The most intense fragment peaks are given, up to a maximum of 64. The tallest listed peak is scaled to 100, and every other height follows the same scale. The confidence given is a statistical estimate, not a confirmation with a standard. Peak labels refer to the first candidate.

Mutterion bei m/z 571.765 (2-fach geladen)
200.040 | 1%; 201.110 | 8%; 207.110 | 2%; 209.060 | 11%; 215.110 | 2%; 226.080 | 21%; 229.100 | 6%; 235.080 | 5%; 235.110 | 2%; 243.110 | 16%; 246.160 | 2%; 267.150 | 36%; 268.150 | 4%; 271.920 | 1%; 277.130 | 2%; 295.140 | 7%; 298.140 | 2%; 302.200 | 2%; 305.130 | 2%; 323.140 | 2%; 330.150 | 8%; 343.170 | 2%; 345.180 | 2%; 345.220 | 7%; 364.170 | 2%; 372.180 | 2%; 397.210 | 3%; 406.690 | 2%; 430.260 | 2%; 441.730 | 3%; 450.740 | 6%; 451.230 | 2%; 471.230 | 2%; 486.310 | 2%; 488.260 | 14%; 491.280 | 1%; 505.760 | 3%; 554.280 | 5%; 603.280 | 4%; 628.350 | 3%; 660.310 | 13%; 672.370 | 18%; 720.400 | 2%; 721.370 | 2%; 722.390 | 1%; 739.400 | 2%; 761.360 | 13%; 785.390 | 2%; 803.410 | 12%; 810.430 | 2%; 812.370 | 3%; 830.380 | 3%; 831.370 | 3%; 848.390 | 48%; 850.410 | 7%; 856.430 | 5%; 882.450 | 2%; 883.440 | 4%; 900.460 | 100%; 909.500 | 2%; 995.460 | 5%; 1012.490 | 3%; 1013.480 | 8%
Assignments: 246.16: y2 | 488.26: y4 | 660.31: y6 | 761.36: y7 | 848.39: y8 | 995.46: y9 | 343.17: y3-NH3 | 471.23: y4-NH3 | 372.18: y7-H2O 2+ | 830.38: y8-H2O | 831.37: y8-NH3 | 364.17: b3-H2O | 267.15: a2
Match: FFSTGDQNAR 99%
PTMs: none; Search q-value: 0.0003; Precursor neutral mass: 1141.515 Da

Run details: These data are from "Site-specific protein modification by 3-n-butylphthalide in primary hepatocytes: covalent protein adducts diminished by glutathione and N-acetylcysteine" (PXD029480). Material from Rattus norvegicus was analysed. Protein digestion was performed with trypsin. The mass spectrometer used for acquisition was Q Exactive HF-X.